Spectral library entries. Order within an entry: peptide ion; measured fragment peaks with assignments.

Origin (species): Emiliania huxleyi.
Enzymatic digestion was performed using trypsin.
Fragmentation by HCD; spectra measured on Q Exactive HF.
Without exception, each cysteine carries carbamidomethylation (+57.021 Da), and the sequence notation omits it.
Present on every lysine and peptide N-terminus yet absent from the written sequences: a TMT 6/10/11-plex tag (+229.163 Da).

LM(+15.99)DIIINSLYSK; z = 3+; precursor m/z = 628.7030
(103.055,5)
(119.049,4)
(120.081,79)
(136.076,57) "Y immonium"
(155.082,4)
(155.118,4)
(173.092,4)
(173.129,7) "internal SL-CO"
(173.150,7)
(175.119,6)
(176.160,7)
(183.113,9) "internal SL-H2O"
(183.149,9)
(184.072,11) "internal NS-H2O"
(186.153,5)
(188.160,5)
(191.118,6)
(199.181,6)
(201.087,5)
(201.124,8) "internal SL"
(202.083,13) "internal NS"
(207.113,9)
(211.144,5)
(226.119,4)
(228.135,9) "internal IN"
(229.167,4)
(230.171,82) "tag ion"
(235.108,6)
(248.181,11)
(270.145,5)
(280.130,6)
(297.156,14) "internal INS-H2O"
(301.208,4)
(315.167,7) "internal INS"
(315.260,5) "a1"
(343.255,10) "b1"
(345.707,23)
(359.250,4) "y1-NH3"
(359.704,6)
(375.272,5)
(376.276,100) "y1"
(388.255,5)
(416.250,18)
(462.305,3)
(463.308,69) "y2"
(489.360,26)
(490.290,4) "b2"
(523.344,5)
(541.319,28) "b3-CH4SO"
(544.366,3)
(570.325,19)
(604.387,9)
(605.317,49) "b3"
(626.372,56) "y3"
(654.403,16) "b4-CH4SO"
(705.392,4)
(718.401,32) "b4"
(733.387,11)
(739.455,4) "y4"
(767.487,11) "b5-CH4SO"
(831.486,34) "b5"
(880.570,3) "b6-CH4SO"
(915.494,11)
(944.570,8) "b6"
Posterior probability: 99%

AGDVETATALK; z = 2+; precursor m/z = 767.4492
(110.072,2)
(120.081,2)
(136.076,3)
(155.082,2)
(158.093,2)
(173.150,7)
(175.119,5)
(175.156,2)
(176.160,5)
(185.092,3)
(186.153,8)
(188.160,11)
(212.103,2)
(219.147,2)
(229.167,6)
(230.170,100) "tag ion"
(247.197,4)
(248.181,11)
(273.213,14) "a1"
(301.208,11) "b1"
(315.260,3)
(317.202,3)
(330.235,2) "a2"
(331.218,2)
(331.254,2)
(343.254,4)
(358.229,5) "b2"
(375.255,2)
(375.273,3)
(376.239,2)
(376.276,38) "y1"
(387.250,8)
(387.752,11)
(401.271,4)
(451.279,2)
(451.780,4)
(473.256,46) "b3"
(473.300,3)
(486.797,3)
(487.300,6)
(487.801,7)
(489.360,14) "y2"
(503.267,5)
(509.321,2)
(522.819,7)
(560.398,6) "y3"
(572.325,6) "b4"
(629.866,5)
(630.367,14)
(661.445,6) "y4"
(673.371,3) "a5"
(701.367,6) "b5"
(732.481,3) "y5"
(758.387,2)
(784.404,3) "b6-H2O"
(802.414,3) "b6"
(833.528,3) "y6"
(873.450,3) "b7"
(956.487,3) "b8-H2O"
(962.570,3) "y7"
(974.500,5) "b8"
(1027.522,3) "b9-H2O"
(1045.537,3) "b9"
(1061.638,3) "y8"
Posterior probability: 99%